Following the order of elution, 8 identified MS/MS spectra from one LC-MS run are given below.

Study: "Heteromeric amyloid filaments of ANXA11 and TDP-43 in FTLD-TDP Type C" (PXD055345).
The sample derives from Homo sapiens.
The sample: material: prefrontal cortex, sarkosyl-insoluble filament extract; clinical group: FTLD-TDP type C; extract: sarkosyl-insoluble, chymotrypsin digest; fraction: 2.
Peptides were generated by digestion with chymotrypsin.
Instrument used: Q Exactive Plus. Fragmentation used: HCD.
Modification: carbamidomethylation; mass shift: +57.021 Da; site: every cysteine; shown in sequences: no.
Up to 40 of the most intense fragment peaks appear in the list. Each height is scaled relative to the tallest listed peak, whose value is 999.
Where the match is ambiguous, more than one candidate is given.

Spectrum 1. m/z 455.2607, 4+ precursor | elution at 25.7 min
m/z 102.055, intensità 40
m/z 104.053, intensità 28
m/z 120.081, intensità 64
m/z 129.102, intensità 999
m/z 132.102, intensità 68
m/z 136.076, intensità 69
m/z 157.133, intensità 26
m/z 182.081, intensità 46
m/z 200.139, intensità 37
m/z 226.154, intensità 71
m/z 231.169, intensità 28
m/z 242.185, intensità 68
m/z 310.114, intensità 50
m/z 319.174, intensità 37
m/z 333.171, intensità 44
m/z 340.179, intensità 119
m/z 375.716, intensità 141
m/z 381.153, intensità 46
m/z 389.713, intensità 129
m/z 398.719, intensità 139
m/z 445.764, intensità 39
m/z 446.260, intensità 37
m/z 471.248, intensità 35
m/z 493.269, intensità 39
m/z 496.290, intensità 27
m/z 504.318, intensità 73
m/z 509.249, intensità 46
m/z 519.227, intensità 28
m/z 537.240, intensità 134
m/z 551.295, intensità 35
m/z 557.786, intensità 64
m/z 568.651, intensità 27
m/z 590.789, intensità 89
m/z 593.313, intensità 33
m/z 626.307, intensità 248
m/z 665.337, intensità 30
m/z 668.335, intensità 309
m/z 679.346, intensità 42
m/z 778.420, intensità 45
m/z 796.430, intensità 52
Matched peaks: 132.10 is y1+; 504.32 is y4+; 200.14 is b2+; 493.27 is b9++; 557.79 is b10++; 593.31 is b11++; 102.06 is imm. E; 120.08 is imm. F
Proposed sequence: AKKKAEEEAEAKPKFL at M+1
Match probability: 90%
Close rivals: none
Modifications: none; Theoretical neutral mass: 1816.0094 Da; Cleavages seen: 6 of 15; Protein match: Probable ATP-dependent RNA helicase DDX23 (DDX23, Q9BUQ8); Observed mass: 1817.014 Da (M+1 peak)

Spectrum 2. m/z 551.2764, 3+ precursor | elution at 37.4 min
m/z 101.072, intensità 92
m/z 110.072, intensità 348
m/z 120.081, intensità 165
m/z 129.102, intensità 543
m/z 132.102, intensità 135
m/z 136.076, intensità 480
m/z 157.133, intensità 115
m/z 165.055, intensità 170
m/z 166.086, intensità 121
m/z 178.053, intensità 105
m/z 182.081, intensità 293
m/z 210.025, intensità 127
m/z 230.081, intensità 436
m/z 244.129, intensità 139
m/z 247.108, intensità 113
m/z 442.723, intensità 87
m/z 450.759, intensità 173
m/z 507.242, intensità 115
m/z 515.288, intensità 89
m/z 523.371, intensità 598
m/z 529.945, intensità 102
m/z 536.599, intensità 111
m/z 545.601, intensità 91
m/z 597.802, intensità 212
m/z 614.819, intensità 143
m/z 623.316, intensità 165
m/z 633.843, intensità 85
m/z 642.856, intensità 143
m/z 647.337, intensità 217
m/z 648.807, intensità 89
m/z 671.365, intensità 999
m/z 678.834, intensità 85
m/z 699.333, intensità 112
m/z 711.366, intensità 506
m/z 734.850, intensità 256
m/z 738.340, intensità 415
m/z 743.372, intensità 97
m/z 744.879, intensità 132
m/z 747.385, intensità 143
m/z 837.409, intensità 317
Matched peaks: 182.08 is y1+; 623.32 is y5+; 738.34 is y6+; 837.41 is y7+; 515.29 is b5+; 743.37 is b7+; 678.83 is b13++; 136.08 is imm. Y
Proposed sequence: LTKGDNNAVDDRGLY at M+1
Match probability: 99%
Close rivals: none
Modifications: none; Theoretical neutral mass: 1649.8009 Da; Cleavages seen: 7 of 14; Observed mass: 1650.807 Da (M+1 peak)

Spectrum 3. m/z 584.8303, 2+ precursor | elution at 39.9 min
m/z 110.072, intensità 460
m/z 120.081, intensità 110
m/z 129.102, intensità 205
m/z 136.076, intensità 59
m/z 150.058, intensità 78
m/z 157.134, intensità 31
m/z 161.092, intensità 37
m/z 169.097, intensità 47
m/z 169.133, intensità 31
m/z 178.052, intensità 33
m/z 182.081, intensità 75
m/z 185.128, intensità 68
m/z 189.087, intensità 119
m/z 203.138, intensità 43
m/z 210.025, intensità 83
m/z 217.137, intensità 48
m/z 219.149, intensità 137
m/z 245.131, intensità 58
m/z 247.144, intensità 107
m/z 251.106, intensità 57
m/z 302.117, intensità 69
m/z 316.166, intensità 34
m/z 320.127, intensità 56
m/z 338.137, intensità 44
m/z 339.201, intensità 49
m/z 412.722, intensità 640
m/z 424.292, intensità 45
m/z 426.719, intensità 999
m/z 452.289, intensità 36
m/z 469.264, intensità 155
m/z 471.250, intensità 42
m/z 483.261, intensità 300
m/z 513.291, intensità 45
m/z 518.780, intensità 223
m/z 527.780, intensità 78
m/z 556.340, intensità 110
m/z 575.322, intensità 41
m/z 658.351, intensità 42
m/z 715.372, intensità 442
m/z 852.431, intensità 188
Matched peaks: 203.14 is y2+; 658.35 is b6+; 715.37 is b7+; 852.43 is b8+; 426.72 is b8++; 483.26 is b9++; 518.78 is b10++; 185.13 is y2-H2O+; 575.32 is prec-H2O++; 110.07 is imm. H
Proposed sequence: VRETTAGHLAL at M+1
Match probability: 99%
Close rivals: none
Modifications: none; Theoretical neutral mass: 1166.6408 Da; Cleavages seen: 5 of 10; Protein match: Solute carrier family 12 member 5 (SLC12A5, Q9H2X9); Observed mass: 1167.646 Da (M+1 peak)

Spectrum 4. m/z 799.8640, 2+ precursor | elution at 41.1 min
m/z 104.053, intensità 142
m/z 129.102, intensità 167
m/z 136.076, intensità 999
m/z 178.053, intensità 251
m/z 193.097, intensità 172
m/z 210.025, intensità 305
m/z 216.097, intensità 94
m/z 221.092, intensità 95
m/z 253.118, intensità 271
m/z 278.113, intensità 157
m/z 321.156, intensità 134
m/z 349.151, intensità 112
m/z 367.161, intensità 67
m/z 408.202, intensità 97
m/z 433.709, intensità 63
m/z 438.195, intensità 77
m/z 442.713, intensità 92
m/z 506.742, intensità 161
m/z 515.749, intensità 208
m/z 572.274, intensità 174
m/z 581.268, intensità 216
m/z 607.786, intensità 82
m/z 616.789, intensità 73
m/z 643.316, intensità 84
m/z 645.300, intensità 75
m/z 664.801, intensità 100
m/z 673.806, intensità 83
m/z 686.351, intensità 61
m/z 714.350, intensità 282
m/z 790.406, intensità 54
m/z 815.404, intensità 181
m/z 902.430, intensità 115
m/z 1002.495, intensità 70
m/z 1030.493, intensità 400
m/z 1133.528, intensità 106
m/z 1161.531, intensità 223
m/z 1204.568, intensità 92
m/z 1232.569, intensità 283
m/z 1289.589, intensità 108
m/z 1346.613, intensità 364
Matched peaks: 253.12 is y2+; 367.16 is y4+; 438.20 is y5+; 572.27 is b6+; 643.32 is b7+; 714.35 is b8+; 815.40 is b9+; 408.20 is b9++; 902.43 is b10+; 1030.49 is b11+; 515.75 is b11++; 1161.53 is b12+; 581.27 is b12++; 1232.57 is b13+; 616.79 is b13++; 1289.59 is b14+; 645.30 is b14++; 1346.61 is b15+; 673.81 is b15++; 349.15 is y4-H2O+; 442.71 is b10-H2O++; 506.74 is b11-H2O++; 607.79 is b13-H2O++; 664.80 is b15-H2O++; 1002.50 is a11+; 1204.57 is a13+; 193.10 is internal GY-CO; 216.10 is internal SQ; 221.09 is internal GY; 278.11 is internal GGY; 104.05 is imm. M; 136.08 is imm. Y
Proposed sequence: RGVGSN[Deamidated]AATSQMAGGYA
Match probability: 95%
Close rivals: none
Modifications: deamidation on N6; Theoretical neutral mass: 1597.7155 Da; Cleavages seen: 10 of 16; Protein match: Plasmolipin (PLLP, Q9Y342); Observed mass: 1597.713 Da

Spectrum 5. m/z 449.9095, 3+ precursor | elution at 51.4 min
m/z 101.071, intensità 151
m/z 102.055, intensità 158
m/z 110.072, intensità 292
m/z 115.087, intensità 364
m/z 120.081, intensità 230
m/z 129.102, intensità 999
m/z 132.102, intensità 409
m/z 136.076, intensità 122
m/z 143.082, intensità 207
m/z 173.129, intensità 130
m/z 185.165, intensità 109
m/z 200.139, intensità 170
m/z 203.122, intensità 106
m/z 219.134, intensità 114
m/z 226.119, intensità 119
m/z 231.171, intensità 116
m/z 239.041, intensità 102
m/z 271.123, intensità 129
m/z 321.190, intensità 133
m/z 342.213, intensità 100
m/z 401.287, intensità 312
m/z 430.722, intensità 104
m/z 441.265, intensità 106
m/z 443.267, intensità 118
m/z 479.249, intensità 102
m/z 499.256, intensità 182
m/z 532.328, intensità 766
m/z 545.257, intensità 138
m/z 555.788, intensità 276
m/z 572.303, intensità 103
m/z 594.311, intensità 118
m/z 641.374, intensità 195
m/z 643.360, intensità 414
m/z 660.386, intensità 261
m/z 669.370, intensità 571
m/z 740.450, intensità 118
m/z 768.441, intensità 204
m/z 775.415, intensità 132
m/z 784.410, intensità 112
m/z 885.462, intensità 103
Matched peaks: 132.10 is y1+; 401.29 is y3+; 532.33 is y4+; 660.39 is y5+; 775.42 is y6+; 143.08 is b2+; 342.21 is b4+; 443.27 is b5+; 572.30 is b6+; 643.36 is y5-NH3+; 594.31 is y10-NH3++; 115.09 is a2+; 101.07 is imm. Q; 102.06 is imm. E
Proposed sequence: AAKATEDQMRLL at M+1
Match probability: 99%
Close rivals: none
Modifications: none; Theoretical neutral mass: 1345.7024 Da; Cleavages seen: 8 of 11; Protein match: Vacuolar protein sorting-associated protein 16 homolog (VPS16, Q9H269); Observed mass: 1346.707 Da (M+1 peak)

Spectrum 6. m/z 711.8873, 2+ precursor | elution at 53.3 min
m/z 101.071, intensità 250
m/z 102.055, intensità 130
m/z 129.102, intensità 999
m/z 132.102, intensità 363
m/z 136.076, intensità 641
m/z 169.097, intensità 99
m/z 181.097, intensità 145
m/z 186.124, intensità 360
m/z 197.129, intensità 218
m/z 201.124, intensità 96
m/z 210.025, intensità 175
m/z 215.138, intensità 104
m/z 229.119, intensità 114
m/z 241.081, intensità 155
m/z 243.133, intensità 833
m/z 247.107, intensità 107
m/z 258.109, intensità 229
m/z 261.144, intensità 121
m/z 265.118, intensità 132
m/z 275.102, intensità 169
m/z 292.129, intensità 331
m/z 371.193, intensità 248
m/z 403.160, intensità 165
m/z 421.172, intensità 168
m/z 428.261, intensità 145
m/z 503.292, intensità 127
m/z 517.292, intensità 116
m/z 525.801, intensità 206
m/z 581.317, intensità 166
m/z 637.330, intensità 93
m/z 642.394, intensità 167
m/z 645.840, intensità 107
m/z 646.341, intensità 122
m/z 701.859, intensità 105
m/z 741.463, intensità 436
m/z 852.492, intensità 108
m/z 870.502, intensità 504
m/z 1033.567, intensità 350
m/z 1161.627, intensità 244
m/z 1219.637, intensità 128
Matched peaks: 132.10 is y1+; 261.14 is y2+; 186.12 is b2+; 428.26 is b5+; 642.39 is b7+; 741.46 is b8+; 870.50 is b9+; 1033.57 is b10+; 517.29 is b10++; 1161.63 is b11+; 581.32 is b11++; 645.84 is b12++; 243.13 is y2-H2O+; 371.19 is y3-H2O+; 169.10 is b2-NH3+; 852.49 is b9-H2O+; 637.33 is b12-NH3++; 197.13 is internal TL-H2O; 201.12 is internal VE-CO; 215.14 is internal TL; 229.12 is internal VE; 258.11 is internal QE; 292.13 is internal YQ; 403.16 is internal EYQ-H2O; 421.17 is internal EYQ; 101.07 is imm. Q; 102.06 is imm. E; 136.08 is imm. Y; 646.34 is b12++ iso1
Proposed sequence: GKGGKTLVEYQEL at M+1
Match probability: 99%
Close rivals: none
Modifications: none; Theoretical neutral mass: 1420.7562 Da; Cleavages seen: 8 of 12; Observed mass: 1421.760 Da (M+1 peak)

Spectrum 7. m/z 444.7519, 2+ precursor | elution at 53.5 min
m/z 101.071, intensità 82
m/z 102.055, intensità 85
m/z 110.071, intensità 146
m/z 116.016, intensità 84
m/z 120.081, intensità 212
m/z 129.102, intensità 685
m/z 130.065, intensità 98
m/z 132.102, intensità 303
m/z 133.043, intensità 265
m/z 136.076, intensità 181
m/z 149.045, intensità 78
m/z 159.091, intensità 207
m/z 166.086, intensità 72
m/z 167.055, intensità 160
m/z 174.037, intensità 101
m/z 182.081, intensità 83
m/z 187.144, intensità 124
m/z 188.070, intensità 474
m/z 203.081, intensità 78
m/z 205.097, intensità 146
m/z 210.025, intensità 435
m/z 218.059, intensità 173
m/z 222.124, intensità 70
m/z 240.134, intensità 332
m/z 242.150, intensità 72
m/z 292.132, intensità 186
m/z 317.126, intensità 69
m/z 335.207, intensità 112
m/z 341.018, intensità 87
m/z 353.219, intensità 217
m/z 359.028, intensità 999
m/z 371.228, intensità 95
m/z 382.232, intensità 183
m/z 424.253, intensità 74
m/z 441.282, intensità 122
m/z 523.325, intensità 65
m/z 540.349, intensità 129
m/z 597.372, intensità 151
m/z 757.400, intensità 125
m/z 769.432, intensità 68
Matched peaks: 132.10 is y1+; 292.13 is y2+; 441.28 is b4+; 540.35 is b5+; 597.37 is b6+; 757.40 is b7+; 424.25 is b4-NH3+; 523.33 is b5-NH3+; 101.07 is imm. Q; 133.04 is imm. C(cam)
Proposed sequence: KALQVGCL
Match probability: 99%
Close rivals: none
Modifications: only the fixed ones; Theoretical neutral mass: 887.4899 Da; Cleavages seen: 4 of 7; Protein match: AP-2 complex subunit alpha-1 (AP2A1, O95782); Observed mass: 887.489 Da

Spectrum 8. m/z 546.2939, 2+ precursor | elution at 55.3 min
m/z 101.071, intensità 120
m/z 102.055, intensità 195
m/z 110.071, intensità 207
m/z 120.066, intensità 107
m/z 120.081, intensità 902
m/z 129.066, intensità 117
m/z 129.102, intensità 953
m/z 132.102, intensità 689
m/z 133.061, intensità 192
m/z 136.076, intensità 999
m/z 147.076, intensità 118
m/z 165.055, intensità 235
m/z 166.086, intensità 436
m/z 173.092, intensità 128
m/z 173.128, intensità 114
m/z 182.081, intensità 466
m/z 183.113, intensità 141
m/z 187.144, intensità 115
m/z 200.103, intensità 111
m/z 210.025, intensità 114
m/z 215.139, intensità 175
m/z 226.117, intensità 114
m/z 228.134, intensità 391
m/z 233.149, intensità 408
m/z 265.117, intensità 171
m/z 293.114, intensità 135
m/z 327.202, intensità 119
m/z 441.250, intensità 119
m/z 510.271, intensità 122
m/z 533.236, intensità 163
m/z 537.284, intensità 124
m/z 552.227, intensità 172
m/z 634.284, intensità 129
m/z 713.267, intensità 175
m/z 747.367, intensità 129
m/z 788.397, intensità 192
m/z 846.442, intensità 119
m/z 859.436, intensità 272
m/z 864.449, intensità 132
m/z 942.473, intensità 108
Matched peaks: 132.10 is y1+; 233.15 is y2+; 864.45 is y8+; 129.07 is b2+; 228.13 is b3+; 327.20 is b4+; 788.40 is b8+; 859.44 is b9+; 215.14 is y2-H2O+; 747.37 is y7-H2O+; 846.44 is y8-H2O+; 942.47 is b10-H2O+; 101.07 is a2+; 537.28 is prec-H2O++
Proposed sequence: AGVVKSMDATL
Match probability: 99%
Close rivals: none
Modifications: none; Theoretical neutral mass: 1090.5692 Da; Cleavages seen: 6 of 10; Protein match: Charged multivesicular body protein 1b (CHMP1B, Q7LBR1); Observed mass: 1090.573 Da